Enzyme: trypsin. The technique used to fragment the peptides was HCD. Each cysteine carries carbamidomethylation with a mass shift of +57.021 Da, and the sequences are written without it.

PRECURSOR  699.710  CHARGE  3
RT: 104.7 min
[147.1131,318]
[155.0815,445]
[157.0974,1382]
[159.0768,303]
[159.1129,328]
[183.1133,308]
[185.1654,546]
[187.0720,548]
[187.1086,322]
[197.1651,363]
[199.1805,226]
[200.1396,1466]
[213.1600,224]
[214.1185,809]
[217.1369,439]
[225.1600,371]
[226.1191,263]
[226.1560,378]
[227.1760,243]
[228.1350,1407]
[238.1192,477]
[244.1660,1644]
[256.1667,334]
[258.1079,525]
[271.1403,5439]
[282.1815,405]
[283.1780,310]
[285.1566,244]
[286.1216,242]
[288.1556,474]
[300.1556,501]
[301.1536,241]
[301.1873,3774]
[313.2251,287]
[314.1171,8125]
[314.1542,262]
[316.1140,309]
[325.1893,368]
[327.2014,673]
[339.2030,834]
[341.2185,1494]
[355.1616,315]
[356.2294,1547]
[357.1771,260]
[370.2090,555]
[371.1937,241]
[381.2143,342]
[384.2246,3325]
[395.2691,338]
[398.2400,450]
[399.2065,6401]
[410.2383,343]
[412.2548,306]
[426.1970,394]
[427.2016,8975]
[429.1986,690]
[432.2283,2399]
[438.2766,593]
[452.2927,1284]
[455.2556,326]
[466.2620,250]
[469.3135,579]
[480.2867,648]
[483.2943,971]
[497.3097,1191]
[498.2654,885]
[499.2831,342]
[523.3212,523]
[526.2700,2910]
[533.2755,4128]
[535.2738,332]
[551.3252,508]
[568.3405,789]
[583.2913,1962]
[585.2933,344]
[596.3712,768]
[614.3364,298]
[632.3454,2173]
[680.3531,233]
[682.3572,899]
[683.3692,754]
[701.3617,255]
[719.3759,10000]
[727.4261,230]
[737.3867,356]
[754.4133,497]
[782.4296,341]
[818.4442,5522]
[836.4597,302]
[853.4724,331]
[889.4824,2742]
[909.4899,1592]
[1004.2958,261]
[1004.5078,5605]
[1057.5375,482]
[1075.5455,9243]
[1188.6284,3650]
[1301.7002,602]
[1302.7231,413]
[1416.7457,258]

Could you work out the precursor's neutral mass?
It comes to 2096.108 Da, via (m/z − 1.00728) × 3.

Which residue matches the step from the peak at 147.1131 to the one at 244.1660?
The gap equals 97.0529 and corresponds to proline (P), which has a residue mass of 97.0528.

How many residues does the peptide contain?
It has 21 residues.

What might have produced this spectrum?
(pyro)-QAMLVGVNLLADAVSVTMGPK 99%

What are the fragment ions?
  719.38 y7
  1075.55 y11
  427.20 b4
  314.12 b3
  399.21 a4
  1004.51 y10
  818.44 y8
  271.14 int(GVN)
  533.28 y5
  301.19 y3
  1188.63 y12
  384.22 int(GVNL)
  526.27 b5
  889.48 y9
  432.23 y4
  632.35 y6
  583.29 b6
  244.17 y2
  909.49 b9
  341.22 int(NLL)
  200.14 int(NL-CO)
  228.14 int(NL)
  157.10 int(VG)
  682.36 b7
  214.12 int(VN)
  327.20 int(VNL)
  370.21 int(VGVN)
  187.07 int(AD)
  185.17 int(LV-CO)
  258.11 int(ADA)
  300.16 int(LAD)
  1057.54 y11-H2O
  288.16 int(SVT)
  155.08 a2
  226.16 y2-H2O
  256.17 int(VGV)
  159.11 int(VS-CO)
  187.11 int(VS)
  147.11 y1
  283.18 y3-H2O
  412.25 int(NLLA)
  159.08 int(AD-CO)
  614.34 y6-H2O
  357.18 int(ADAV)
  701.36 y7-H2O
  227.18 int(LL)
  286.12 a3
  371.19 int(LADA)
  199.18 int(LL-CO)
  213.16 int(LV)

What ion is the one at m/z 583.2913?
The peak at m/z 583.2913 is the ion b6, which here means the first 6 residues (QAMLVG), charge 1+.

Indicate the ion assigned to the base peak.
m/z 719.3759 is y7: the last 7 residues (SVTMGPK), charge 1+.